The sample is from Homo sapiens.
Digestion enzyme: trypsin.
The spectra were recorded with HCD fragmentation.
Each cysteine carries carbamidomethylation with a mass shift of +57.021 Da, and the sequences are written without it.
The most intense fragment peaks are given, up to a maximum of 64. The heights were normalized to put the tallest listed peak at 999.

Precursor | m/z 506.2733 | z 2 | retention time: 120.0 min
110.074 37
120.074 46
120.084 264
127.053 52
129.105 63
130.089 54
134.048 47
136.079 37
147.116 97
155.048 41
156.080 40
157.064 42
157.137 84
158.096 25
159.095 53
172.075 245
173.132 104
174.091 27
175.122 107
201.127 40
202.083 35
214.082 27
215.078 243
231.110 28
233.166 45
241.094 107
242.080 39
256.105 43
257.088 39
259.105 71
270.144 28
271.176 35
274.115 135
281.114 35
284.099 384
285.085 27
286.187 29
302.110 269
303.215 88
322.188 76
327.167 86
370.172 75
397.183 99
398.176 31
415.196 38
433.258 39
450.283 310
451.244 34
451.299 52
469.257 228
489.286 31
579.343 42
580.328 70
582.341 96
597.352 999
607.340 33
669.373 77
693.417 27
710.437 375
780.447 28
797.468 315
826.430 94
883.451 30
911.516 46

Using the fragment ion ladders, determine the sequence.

The precursor m/z of 506.2733 at charge 2+ translates to a neutral mass of 1010.532 Da.

From a start of water plus a proton (19.018), the y ions read from the C-terminal end:
y1 147.116: +128.098 = K
y2 303.215: +156.099 = R
y3 450.283: +147.068 = F
y4 597.352: +147.069 = F
y5 710.437: +113.085 = L/I
y6 797.468: +87.031 = S
y7 911.516: +114.048 = N
The last y ion falls 100.02 short of MH+, which corresponds to G with the terminal +43.01

Starting from a proton (1.007), the b series reads from the N-terminus:
b(n) 215.078: +214.071 = an unassigned stretch
b(n) 302.110: +87.032 = S
b(n) 415.196: +113.086 = L/I

This spectrum was matched to [+43.0058]-GNSLFFRK, which has a computed mass of 1010.530 Da. Caveat: nothing in these steps tells L from I.

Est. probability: 99%
Assignments: 147.116 y1; 202.083 int(NS); 215.078 b2; 274.115 a3; 284.099 b3-H2O; 285.085 b3-NH3; 286.187 y2-NH3; 302.110 b3; 303.215 y2; 397.183 b4-H2O; 415.196 b4; 433.258 y3-NH3; 450.283 y3; 451.244 int(FFR); 579.343 y4-H2O; 580.328 y4-NH3; 597.352 y4; 710.437 y5; 780.447 y6-NH3; 797.468 y6; 911.516 y7